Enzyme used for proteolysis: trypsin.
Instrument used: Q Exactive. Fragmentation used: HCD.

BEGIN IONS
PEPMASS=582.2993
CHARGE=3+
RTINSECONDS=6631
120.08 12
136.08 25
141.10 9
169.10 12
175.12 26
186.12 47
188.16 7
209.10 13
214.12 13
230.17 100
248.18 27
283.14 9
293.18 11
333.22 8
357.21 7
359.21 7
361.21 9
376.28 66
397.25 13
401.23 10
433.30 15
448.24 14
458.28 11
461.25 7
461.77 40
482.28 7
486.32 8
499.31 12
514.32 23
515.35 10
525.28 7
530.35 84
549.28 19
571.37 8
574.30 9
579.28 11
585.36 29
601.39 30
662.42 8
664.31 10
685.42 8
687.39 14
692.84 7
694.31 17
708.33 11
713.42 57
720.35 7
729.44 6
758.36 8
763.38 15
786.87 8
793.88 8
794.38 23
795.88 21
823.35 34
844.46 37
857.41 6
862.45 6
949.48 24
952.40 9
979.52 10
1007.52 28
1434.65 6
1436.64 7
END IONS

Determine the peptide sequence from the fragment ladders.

Since the precursor at m/z 582.2993 has charge 3+, its neutral mass is 1743.876 Da.

From the N-terminus, the b series, with one proton (1.007) as its origin:
b1 361.21: +360.20 = M with the terminal +229.16
b2 448.24: +87.03 = S
b3 579.28: +131.04 = M
b4 708.33: +129.05 = E
b5 823.35: +115.02 = D
b6 952.40: +129.05 = E
How far from the last b ion to MH+ minus water? 774.47 = a gap that this step does not resolve

Sequence with mass gaps: (tmt)-MSMEDE(774.47 Da).

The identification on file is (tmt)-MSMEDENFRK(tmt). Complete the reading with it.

NFRK(tmt) accounts for the 774.47 gap (calc. 774.470).
The peptide's calculated mass is 1743.869 Da.

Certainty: 0.99
Ion assignments: [(230.17, "tag ion"), (376.28, "y1"), (461.77, "y5^2"), (823.35, "b5"), (448.24, "b2"), (397.25, "y4^2"), (120.08, "immonium F"), (579.28, "b3"), (708.33, "b4"), (515.35, "y2-17"), (952.40, "b6"), (361.21, "b1"), (662.42, "y3-17"), (333.22, "a1"), (692.84, "y9^2")]